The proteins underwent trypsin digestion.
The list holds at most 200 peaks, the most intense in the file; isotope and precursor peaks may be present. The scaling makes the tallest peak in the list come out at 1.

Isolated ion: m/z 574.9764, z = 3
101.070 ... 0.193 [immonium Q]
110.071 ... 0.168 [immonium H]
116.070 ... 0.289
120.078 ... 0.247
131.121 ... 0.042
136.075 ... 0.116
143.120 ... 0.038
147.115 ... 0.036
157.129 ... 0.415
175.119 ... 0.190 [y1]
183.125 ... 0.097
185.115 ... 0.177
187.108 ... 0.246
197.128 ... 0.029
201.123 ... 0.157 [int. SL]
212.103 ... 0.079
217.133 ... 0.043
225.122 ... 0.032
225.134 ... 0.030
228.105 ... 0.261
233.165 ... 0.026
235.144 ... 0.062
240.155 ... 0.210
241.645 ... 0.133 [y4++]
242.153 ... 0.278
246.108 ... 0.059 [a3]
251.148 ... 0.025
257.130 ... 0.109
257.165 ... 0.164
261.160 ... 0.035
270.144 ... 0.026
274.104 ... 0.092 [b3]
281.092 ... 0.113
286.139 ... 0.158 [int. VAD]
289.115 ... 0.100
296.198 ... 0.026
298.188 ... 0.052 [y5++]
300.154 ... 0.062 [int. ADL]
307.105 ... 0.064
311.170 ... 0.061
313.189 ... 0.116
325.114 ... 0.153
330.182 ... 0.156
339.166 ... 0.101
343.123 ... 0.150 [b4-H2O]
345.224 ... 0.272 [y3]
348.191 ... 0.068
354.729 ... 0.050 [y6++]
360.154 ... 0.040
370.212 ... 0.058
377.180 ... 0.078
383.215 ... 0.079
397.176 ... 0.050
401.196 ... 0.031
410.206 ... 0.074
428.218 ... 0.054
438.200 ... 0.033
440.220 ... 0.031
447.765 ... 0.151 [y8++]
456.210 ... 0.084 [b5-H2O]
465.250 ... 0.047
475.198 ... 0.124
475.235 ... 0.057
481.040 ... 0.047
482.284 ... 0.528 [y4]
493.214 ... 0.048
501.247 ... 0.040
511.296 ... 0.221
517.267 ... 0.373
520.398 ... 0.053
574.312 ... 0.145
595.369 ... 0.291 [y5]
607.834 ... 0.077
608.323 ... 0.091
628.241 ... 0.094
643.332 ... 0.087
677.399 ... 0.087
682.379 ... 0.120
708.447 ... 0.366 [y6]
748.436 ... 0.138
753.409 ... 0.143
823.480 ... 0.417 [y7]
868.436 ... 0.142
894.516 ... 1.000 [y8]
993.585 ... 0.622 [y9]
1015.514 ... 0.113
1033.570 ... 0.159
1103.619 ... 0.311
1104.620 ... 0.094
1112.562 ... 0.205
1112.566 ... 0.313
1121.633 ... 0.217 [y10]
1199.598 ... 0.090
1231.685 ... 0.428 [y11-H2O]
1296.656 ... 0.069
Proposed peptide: DGTSLQQVADLIHGLR
Chance of being right: 99%
Error: +0.8 ppm; Matched intensity: 42%; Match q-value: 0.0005; Precursor neutral mass: 1721.907 Da; Order taken from the database: D1-T3, S4-Q6, G14-L15